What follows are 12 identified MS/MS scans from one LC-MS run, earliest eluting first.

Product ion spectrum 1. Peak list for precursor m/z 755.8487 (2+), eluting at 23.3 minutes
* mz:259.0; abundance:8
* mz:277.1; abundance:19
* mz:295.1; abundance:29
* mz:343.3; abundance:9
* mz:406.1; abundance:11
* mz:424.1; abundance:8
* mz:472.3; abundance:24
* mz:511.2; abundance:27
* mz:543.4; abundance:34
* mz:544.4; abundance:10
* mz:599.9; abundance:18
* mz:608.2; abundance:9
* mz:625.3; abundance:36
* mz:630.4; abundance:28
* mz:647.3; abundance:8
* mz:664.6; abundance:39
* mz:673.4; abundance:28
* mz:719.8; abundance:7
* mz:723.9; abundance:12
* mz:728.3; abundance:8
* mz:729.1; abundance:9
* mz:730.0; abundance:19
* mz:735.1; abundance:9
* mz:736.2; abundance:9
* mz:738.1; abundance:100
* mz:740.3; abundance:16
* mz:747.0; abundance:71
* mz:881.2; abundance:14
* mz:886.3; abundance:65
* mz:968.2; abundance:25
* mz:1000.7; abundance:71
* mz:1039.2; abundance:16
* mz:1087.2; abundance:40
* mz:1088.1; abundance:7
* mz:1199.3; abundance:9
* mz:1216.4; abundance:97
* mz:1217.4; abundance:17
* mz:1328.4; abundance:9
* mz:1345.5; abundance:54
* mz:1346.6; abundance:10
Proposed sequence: [TMT6plex]-LEASQQNSEEM[Oxidation] (99%)
Modifications: a TMT 6/10/11-plex tag on the N-terminus and oxidation on M11
Calculated mass: 1509.6820 Da
Assigned peaks:
  277.1 y2-18
  295.1 y2
  343.3 b1
  406.1 y3-18
  424.1 y3
  472.3 b2
  511.2 y4
  543.4 b3
  544.4 b3+i
  608.2 y5-17
  625.3 y5
  630.4 b4
  735.1 y6-18
  736.2 y6-17
  740.3 b5-18
  747.0 parent-18^2
  881.2 y7
  886.3 b6
  968.2 y8
  1000.7 b7
  1039.2 y9
  1087.2 b8
  1088.1 b8+i
  1216.4 b9
  1217.4 b9+i
  1345.5 b10
  1346.6 b10+i

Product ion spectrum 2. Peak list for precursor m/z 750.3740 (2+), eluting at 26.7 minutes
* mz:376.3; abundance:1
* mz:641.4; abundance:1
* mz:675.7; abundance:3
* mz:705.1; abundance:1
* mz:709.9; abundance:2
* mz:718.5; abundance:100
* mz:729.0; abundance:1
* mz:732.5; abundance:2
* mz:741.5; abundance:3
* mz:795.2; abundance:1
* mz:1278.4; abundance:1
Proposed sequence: [TMT6plex]-AM[Oxidation]QEC[Carbamidomethyl]MQK[TMT6plex] (85%)
Modifications: a TMT 6/10/11-plex tag on the N-terminus, oxidation on M2, carbamidomethylation on C5 and a TMT 6/10/11-plex tag on K8
Calculated mass: 1498.7348 Da
Assigned peaks: nothing assigned

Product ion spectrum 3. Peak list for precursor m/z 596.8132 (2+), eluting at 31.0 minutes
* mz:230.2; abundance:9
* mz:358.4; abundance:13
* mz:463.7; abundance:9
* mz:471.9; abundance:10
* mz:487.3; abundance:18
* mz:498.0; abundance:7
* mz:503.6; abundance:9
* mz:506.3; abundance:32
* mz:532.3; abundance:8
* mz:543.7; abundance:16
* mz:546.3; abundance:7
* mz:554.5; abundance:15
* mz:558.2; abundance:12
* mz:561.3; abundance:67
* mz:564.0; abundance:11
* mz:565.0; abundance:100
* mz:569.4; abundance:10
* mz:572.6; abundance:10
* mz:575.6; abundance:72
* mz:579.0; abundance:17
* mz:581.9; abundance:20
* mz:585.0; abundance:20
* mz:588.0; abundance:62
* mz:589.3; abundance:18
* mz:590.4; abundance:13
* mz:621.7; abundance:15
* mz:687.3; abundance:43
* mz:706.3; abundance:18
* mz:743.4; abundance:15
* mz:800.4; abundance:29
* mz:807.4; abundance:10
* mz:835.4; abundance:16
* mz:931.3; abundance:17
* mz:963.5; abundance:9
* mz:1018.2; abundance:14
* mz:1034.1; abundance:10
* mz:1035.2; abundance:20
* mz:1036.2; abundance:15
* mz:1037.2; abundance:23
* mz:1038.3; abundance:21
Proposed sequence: [TMT6plex]-QEAELMSR (99%)
Modifications: a TMT 6/10/11-plex tag on the N-terminus
Calculated mass: 1191.6121 Da
Assigned peaks:
  358.4 b1
  487.3 b2
  506.3 y4
  558.2 b3
  588.0 parent-18^2
  687.3 b4
  706.3 y6
  800.4 b5
  835.4 y7
  931.3 b6

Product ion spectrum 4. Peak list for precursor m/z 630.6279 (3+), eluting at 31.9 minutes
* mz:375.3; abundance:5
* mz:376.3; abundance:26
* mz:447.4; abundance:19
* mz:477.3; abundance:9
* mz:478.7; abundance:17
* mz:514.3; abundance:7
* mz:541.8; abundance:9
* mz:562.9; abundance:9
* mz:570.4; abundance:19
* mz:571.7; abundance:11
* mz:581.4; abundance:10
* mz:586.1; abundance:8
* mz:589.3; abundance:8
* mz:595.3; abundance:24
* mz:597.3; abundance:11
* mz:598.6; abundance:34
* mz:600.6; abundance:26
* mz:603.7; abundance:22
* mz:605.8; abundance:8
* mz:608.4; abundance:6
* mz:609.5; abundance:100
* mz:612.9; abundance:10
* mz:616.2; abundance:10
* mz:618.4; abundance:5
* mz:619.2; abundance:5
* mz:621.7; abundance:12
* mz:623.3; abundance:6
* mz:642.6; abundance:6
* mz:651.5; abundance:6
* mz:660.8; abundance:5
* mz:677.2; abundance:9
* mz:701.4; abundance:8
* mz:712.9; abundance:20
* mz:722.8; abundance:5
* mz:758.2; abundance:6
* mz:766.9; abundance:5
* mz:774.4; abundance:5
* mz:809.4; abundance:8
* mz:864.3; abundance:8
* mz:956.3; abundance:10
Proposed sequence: [TMT6plex]-GGTM[Oxidation]ETDDHMGGIPAR (90%)
Modifications: a TMT 6/10/11-plex tag on the N-terminus and oxidation on M4
Calculated mass: 1888.8610 Da
Assigned peaks:
  477.3 y9^2
  570.4 y6
  595.3 b9^2
  660.8 b10^2
  701.4 y7

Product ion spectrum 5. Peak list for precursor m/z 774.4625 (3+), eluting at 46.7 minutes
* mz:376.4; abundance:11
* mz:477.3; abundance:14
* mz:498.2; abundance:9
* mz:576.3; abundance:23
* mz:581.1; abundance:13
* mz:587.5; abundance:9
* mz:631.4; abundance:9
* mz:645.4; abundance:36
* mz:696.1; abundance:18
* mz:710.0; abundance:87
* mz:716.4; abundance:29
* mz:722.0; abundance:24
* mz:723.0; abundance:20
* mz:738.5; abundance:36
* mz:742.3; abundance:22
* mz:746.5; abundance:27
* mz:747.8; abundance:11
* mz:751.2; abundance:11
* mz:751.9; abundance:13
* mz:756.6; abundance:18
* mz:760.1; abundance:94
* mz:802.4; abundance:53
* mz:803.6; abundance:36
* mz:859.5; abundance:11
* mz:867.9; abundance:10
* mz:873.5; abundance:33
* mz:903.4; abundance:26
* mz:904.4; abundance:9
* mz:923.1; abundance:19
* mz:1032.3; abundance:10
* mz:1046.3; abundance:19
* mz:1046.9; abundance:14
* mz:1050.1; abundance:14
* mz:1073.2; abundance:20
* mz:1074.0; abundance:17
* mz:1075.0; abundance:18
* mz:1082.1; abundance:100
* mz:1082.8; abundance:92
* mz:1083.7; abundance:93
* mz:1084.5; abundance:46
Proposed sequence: [TMT6plex]-K[TMT6plex]ESK[TMT6plex]EETPEVTK[TMT6plex] (99%)
Modifications: a TMT 6/10/11-plex tag on the N-terminus, a TMT 6/10/11-plex tag on K1, a TMT 6/10/11-plex tag on K4 and a TMT 6/10/11-plex tag on K12
Calculated mass: 2320.3661 Da
Assigned peaks:
  376.4 y1
  477.3 y2
  576.3 y3
  581.1 y8^2 or b4^2
  587.5 b1
  645.4 b5^2
  710.0 b6^2
  716.4 b2
  760.1 y9^2
  802.4 y5
  867.9 y11^2
  873.5 b9^2
  903.4 y6
  904.4 y6+i
  923.1 b10^2

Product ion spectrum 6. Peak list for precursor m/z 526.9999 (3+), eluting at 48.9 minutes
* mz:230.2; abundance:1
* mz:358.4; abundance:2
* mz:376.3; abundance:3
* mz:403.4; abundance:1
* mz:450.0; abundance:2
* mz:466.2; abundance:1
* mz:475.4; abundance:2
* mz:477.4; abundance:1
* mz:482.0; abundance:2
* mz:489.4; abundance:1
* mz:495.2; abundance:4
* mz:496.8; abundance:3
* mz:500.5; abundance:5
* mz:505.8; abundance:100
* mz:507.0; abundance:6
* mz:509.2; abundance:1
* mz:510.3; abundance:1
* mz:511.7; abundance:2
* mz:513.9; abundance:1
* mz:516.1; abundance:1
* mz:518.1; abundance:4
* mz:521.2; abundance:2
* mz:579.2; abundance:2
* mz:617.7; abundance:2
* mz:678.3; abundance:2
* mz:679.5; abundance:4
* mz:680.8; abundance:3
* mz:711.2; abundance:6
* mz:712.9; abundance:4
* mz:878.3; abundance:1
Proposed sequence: [TMT6plex]-K[TMT6plex]M[Oxidation]VEQLK[TMT6plex] (90%)
Modifications: a TMT 6/10/11-plex tag on the N-terminus, a TMT 6/10/11-plex tag on K1, oxidation on M2 and a TMT 6/10/11-plex tag on K7
Calculated mass: 1577.9783 Da
Assigned peaks:
  376.3 y1
  482.0 b4^2
  496.8 y6^2

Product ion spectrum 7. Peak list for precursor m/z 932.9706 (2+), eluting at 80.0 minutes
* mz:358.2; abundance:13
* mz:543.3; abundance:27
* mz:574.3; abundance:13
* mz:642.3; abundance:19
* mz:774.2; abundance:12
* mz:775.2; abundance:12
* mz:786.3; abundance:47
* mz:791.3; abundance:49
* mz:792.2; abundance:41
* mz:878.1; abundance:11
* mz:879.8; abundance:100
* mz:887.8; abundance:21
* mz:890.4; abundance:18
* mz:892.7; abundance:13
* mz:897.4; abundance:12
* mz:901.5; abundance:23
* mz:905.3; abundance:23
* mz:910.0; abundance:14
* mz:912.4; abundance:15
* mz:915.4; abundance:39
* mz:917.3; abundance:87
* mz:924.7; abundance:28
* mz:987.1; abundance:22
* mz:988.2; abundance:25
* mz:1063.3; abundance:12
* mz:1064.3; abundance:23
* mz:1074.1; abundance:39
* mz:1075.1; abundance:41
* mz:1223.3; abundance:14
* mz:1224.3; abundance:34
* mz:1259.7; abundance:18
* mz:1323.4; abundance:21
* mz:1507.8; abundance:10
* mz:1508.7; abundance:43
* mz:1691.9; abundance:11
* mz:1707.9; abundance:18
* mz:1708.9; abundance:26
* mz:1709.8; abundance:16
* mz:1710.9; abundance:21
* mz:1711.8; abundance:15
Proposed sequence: [TMT6plex]-QGQVC[Carbamidomethyl]GQSPPFQFR (90%)
Modifications: a TMT 6/10/11-plex tag on the N-terminus and carbamidomethylation on C5
Calculated mass: 1863.9253 Da
Assigned peaks:
  358.2 b1
  543.3 b3
  642.3 b4
  774.2 a5 or y6-17
  791.3 y6
  878.1 y7
  924.7 parent-17^2
  1063.3 y9
  1074.1 b8
  1223.3 y10
  1507.8 y13

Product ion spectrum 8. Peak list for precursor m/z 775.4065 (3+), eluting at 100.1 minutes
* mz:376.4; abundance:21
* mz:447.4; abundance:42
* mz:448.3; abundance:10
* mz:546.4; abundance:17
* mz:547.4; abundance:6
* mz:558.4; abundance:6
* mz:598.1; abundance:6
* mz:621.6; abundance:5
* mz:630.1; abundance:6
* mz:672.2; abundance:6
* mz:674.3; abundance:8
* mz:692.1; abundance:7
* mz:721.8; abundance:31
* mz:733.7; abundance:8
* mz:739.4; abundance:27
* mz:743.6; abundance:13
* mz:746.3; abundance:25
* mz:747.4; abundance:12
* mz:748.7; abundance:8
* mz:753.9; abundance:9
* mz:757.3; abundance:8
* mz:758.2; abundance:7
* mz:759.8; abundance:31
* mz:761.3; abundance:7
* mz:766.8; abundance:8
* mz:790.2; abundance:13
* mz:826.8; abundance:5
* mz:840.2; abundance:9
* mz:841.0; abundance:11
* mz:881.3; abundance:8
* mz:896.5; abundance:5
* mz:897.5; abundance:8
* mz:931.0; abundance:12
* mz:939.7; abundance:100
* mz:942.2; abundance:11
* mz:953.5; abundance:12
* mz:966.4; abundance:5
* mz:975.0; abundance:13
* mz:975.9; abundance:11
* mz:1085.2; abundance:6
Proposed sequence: [TMT6plex]-ASGISTPVSNDMC[Carbamidomethyl]TQVAK[TMT6plex] (90%)
Modifications: a TMT 6/10/11-plex tag on the N-terminus, carbamidomethylation on C13 and a TMT 6/10/11-plex tag on K18
Calculated mass: 2323.1918 Da
Assigned peaks:
  376.4 y1
  447.4 y2
  448.3 y2+i
  546.4 y3
  547.4 y3+i
  558.4 b4
  630.1 b11^2
  674.3 y4
  692.1 y10^2
  746.3 b6
  747.4 b6+i
  757.3 y5-18
  790.2 y12^2
  840.2 y13^2
  939.7 b16^2
  975.0 b17^2

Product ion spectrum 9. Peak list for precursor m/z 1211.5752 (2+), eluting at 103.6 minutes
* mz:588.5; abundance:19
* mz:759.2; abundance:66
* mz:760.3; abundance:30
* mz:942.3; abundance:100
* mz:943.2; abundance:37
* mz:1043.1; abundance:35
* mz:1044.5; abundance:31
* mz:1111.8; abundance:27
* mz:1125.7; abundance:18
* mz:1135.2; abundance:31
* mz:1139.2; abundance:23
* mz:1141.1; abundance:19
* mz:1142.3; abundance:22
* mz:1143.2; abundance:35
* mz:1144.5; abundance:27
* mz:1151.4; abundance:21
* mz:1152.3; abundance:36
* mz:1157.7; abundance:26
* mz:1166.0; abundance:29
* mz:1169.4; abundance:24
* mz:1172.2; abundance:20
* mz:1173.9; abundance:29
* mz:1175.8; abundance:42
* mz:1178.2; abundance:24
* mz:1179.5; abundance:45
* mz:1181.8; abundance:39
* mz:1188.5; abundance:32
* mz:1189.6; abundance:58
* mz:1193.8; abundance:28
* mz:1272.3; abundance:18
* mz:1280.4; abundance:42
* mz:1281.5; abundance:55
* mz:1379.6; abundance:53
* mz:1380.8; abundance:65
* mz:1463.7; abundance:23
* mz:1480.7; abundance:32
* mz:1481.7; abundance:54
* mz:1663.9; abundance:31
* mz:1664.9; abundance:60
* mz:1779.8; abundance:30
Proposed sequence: [TMT6plex]-ITAEDC[Carbamidomethyl]TMEVTPGAEIQDGR (90%)
Modifications: a TMT 6/10/11-plex tag on the N-terminus and carbamidomethylation on C6
Calculated mass: 2421.1355 Da
Assigned peaks:
  759.2 b5
  760.3 b5+i
  942.3 y9
  943.2 y9+i
  1043.1 y10
  1142.3 y11
  1151.4 b8
  1280.4 b9
  1379.6 b10
  1480.7 b11
  1663.9 y15

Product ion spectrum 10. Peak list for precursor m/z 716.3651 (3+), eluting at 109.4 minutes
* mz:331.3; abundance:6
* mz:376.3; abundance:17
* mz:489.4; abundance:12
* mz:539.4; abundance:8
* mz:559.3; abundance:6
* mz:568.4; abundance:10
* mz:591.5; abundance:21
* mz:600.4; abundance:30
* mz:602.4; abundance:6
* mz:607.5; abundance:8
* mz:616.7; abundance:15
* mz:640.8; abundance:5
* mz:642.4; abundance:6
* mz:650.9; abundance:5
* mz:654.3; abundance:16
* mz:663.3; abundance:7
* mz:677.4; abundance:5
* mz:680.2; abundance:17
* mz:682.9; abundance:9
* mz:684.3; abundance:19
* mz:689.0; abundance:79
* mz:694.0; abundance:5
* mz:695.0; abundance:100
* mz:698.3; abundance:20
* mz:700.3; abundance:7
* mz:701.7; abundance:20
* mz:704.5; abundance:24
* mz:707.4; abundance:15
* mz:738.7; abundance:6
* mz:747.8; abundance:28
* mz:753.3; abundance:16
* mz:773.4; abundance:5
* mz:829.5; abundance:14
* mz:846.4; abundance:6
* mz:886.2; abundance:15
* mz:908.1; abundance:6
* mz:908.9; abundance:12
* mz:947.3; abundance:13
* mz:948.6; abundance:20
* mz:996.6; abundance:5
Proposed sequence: [TMT6plex]-VQNEGSWNSYVDYK[TMT6plex] (90%)
Modifications: a TMT 6/10/11-plex tag on the N-terminus and a TMT 6/10/11-plex tag on K14
Calculated mass: 2146.0737 Da
Assigned peaks:
  376.3 y1
  539.4 y2
  559.3 y7^2
  607.5 b9-18^2
  616.7 b9^2
  654.3 y3
  689.0 b10-18^2
  698.3 b10^2
  700.3 b4
  747.8 b11^2
  753.3 y4

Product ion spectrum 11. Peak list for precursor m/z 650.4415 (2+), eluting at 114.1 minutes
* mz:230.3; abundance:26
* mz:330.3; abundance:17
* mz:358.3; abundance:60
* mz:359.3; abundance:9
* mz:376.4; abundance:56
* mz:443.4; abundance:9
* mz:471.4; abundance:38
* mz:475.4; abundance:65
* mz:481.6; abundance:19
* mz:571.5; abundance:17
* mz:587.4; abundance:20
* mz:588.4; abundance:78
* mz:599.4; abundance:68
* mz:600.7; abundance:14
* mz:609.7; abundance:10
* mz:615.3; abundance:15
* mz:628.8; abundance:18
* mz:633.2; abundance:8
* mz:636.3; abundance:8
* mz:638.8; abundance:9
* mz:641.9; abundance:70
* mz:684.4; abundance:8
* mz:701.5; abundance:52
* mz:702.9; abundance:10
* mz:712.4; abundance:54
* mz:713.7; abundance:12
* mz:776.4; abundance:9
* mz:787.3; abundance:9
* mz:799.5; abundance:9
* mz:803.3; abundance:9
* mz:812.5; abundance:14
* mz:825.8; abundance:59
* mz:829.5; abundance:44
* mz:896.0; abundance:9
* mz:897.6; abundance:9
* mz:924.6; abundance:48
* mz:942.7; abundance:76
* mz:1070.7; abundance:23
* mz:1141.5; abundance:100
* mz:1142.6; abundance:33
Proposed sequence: [TMT6plex]-QLQIIVK[TMT6plex] (99%)
Modifications: a TMT 6/10/11-plex tag on the N-terminus and a TMT 6/10/11-plex tag on K7
Calculated mass: 1298.8692 Da
Assigned peaks:
  330.3 a1
  358.3 b1
  376.4 y1
  443.4 a2
  471.4 b2
  475.4 y2
  571.5 a3 or y3-17
  588.4 y3
  599.4 b3
  641.9 parent-18^2
  701.5 y4
  712.4 b4
  812.5 y5-17
  825.8 b5
  829.5 y5
  924.6 b6
  942.7 y6

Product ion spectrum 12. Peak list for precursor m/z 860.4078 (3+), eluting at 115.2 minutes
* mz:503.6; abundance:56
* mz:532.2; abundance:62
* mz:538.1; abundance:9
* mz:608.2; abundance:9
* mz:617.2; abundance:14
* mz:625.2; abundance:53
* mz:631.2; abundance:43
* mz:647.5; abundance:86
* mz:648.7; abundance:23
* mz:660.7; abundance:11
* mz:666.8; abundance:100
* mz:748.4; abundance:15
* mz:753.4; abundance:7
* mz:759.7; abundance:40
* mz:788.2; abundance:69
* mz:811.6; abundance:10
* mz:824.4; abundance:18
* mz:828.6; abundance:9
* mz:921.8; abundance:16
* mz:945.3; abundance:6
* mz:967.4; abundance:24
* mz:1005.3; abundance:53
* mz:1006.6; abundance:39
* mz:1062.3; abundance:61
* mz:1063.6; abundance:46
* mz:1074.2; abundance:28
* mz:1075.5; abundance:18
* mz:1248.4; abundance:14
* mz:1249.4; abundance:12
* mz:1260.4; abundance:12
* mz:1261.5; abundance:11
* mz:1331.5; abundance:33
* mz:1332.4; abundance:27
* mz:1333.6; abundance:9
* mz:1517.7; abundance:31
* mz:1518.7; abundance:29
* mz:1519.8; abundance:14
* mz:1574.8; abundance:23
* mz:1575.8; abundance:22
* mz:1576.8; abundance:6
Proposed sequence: [TMT6plex]-GGPGSEC[Carbamidomethyl]AEWAWGPC[Carbamidomethyl]TPSSK[TMT6plex] (90%)
Modifications: a TMT 6/10/11-plex tag on the N-terminus, carbamidomethylation on C7, carbamidomethylation on C15 and a TMT 6/10/11-plex tag on K20
Calculated mass: 2578.1986 Da
Assigned peaks:
  532.2 y8^2 or y3-18
  631.2 b10^2
  647.5 y4
  648.7 y4+i
  660.7 y10^2
  666.8 b11^2
  748.4 y5
  753.4 y11^2
  759.7 b12^2
  788.2 b13^2
  945.3 b8
  967.4 b16^2
  1005.3 y7
  1006.6 b17-18^2
  1062.3 y8
  1074.2 b9
  1248.4 y9
  1249.4 y9+i
  1260.4 b10
  1261.5 b10+i
  1331.5 b11
  1332.4 b11+i
  1517.7 b12
  1518.7 b12+i
  1574.8 b13
  1575.8 b13+i

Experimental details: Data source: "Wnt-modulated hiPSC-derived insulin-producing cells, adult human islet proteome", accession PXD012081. Species: Homo sapiens. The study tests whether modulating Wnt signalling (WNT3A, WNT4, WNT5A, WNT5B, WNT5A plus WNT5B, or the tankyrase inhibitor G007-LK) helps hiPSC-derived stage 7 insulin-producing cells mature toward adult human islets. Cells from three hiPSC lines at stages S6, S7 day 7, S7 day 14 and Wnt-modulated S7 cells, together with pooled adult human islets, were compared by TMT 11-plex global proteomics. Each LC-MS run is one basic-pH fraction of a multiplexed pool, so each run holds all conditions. Sample conditions: run type: fraction series; material: hiPSC-derived pancreatic endocrine cells and adult pancreatic islets (mixed in TMT pool); extract: basic pH reversed-phase peptide fraction. For digestion, trypsin was used. Measured on Orbitrap Fusion (CID). Fragment tolerance: 0.5 m/z.